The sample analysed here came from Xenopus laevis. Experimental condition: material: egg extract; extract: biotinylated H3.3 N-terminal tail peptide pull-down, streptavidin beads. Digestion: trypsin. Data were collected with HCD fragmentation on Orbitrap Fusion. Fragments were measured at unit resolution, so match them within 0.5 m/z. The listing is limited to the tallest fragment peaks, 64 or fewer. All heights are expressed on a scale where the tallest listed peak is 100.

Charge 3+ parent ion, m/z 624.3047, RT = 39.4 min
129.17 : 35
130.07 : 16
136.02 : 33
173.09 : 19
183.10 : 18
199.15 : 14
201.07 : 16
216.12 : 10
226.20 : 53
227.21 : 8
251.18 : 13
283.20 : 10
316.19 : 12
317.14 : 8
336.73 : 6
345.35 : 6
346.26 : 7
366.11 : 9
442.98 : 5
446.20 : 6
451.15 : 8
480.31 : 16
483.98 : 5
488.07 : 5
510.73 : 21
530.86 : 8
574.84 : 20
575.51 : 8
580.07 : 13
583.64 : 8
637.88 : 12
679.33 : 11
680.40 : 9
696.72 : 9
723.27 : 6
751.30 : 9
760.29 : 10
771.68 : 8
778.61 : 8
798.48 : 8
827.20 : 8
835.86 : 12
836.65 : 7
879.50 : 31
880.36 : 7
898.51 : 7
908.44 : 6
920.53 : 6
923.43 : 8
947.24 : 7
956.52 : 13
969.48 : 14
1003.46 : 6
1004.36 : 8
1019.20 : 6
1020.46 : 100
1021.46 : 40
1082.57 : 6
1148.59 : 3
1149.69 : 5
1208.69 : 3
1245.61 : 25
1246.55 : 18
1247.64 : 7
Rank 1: LSDYFPKPYANEEAAR
Confidence in the match: 99%
Competing matches: nothing close
Modifications: none; Elemental formula: C85H123N21O27; Calculated mass: 1869.8897 Da; Precursor mass error: +1.4 ppm; Residues the ladder does not order: N11-E12, E13-R16
Matched peaks: y9 (1020.46), y9 isotope (1021.46), Y immonium (136.02), y15(2+) (879.50), y11 (1245.61), y9(2+) (510.73), y10(2+) (574.84), a2 (173.09), b2-H2O (183.10), y11 isotope (1246.55), b2 (201.07), y14(2+) (835.86), b3 (316.19), y7 (760.29), y12(2+) (696.72), y8 (923.43), y13(2+) (778.61), y9-NH3 (1003.46), y6(2+) (345.35), y4 (446.20), b6 (723.27), y10 (1148.59)